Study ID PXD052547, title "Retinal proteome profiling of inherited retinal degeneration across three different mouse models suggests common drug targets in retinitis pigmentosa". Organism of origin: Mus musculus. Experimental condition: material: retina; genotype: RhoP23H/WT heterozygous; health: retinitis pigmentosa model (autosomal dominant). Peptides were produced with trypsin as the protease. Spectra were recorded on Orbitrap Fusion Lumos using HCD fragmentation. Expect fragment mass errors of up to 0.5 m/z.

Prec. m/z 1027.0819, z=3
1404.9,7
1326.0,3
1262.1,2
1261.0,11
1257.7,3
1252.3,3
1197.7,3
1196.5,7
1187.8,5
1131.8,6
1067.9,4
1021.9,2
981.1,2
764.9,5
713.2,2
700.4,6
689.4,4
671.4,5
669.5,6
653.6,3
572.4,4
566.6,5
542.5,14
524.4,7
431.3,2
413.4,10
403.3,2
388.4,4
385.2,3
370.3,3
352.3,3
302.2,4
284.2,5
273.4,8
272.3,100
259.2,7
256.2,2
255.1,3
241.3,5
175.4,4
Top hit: EN(+0.98)GEEEEEEEAEFGEEDLFHQQGDPR (prob. 85%)
PTMs: deamidation on N2
Calculated monoisotopic mass: 3078.2123 Da
Error: +3.8 ppm
Share of listed intensity explained: 58%
Bonds covered: 9 of 25
Protein's organism: Mus musculus
Residues the ladder does not order: E1-G3, E8-H20, Q22-D24
Annotation: y1 175.4 | y2 272.3 | b3-H2O 284.2 | b3 302.2 | y3-NH3 370.3 | b4-H2O 413.4 | b4 431.3 | y5 572.4 | b6 689.4 | y6 700.4 | y19^2 1131.8 | y21^2 1261.0 | b24^2 1404.9